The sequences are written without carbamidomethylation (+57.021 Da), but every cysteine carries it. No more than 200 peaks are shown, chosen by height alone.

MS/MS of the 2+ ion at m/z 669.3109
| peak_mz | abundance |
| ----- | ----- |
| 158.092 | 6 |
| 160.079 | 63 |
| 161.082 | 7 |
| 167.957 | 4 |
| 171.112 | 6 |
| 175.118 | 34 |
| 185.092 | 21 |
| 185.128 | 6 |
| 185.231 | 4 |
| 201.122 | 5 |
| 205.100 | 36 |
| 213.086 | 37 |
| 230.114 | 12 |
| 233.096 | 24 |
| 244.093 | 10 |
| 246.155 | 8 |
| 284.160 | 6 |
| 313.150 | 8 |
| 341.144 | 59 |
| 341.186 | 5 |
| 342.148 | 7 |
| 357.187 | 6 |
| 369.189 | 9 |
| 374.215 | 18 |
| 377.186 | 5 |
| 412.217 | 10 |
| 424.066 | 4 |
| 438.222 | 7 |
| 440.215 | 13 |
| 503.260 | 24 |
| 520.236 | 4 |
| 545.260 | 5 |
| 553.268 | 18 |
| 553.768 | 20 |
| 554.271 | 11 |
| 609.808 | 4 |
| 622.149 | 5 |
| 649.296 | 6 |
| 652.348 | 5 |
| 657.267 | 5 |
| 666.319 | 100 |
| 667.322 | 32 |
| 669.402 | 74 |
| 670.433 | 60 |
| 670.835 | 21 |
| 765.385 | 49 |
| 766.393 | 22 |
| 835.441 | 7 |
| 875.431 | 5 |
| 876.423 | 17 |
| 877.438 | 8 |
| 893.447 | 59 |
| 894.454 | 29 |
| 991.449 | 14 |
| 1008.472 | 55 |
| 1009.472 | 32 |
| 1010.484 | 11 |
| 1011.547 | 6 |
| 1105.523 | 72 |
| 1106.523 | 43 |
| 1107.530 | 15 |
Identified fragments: 175.118: y1 +R | 246.155: y2 +A | 374.215: y3 +Q | 503.260: y4 +E | 666.319: y5 +Y | 765.385: y6 +V | 893.447: y7 +Q | 1008.472: y8 +D | 1105.523: y9 +P | 553.268: y9^2 | 233.096: b2 +MT | 158.092: y1-17 | 357.187: y3-17 | 649.296: y5-17 | 875.431: y7-18 | 876.423: y7-17 | 438.222: y7-18^2 | 991.449: y8-17 | 205.100: a2 | 185.092: int(PD-28) | 213.086: int(PD) | 244.093: int(DQ) | 341.144: int(PDQ) | 440.215: int(PDQV) | 520.236: int(QVYE) | 342.148: int(PDQ) iso1 | 553.768: y9^2 iso1 | 554.271: y9^2 iso2 | 667.322: y5 iso1 | 766.393: y6 iso1 | 894.454: y7 iso1 | 1009.472: y8 iso1 | 1106.523: y9 iso1 | 1107.530: y9 iso2
First choice: MTPDQVYEQAR 0.99
Mods: none
Calculated mass: 1336.6082 Da
Mass error: -0.7 ppm
Backbone bonds with an ion: 9 of 10
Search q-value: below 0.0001
Source protein: 2-isopropylmalate synthase (leuA, Q1LPX2)
Residues: 113-123
Species: Cupriavidus metallidurans
Measured neutral mass: 1336.607 Da

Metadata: Biological source: Cupriavidus metallidurans CH34. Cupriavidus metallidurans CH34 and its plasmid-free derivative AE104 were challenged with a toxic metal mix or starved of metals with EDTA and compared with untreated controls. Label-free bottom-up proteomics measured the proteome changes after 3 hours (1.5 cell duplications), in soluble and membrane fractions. Conditions of this sample: medium: Tris-buffered mineral salt medium with sodium gluconate. Digestion was done with trypsin. For these measurements the instrument was Orbitrap Exploris 480 and fragmentation was done by HCD.